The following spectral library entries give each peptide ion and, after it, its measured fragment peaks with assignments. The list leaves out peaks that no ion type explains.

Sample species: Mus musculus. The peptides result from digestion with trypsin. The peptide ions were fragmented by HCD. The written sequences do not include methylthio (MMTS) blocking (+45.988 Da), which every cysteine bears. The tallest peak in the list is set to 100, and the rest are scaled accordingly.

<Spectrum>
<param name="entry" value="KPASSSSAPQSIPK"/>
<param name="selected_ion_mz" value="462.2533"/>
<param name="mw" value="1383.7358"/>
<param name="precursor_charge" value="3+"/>
<Mz>70.066 74.061 84.045 84.081 86.097 101.071 129.102 130.086 147.113 226.155 244.165 295.140 313.151 335.200 384.225 426.238 444.282 540.278 572.340 627.310 645.319 669.392 716.357</Mz>
<relInt>100.0 39.4 15.9 51.3 33.0 8.3 80.6 37.0 55.6 7.6 38.9 12.8 16.3 55.7 3.2 13.9 11.1 3.4 6.6 22.5 11.6 24.8 8.2</relInt>
<annotation>"imm. P" "y1++" "imm. Q-NH3" "imm. K-NH3" "imm. L/I" "imm. Q" "y1-H2O+" "y1-NH3+" "y1+" "b2+" "y2+" "internal PQS-H2O" "internal PQS" "y6++" "b4+" "internal PQSI" "y4+" "b6-H2O+" "y5+" "b7-H2O+" "b7+" "y6+" "b8+"</annotation>
</Spectrum>
Conf.: firm, 99%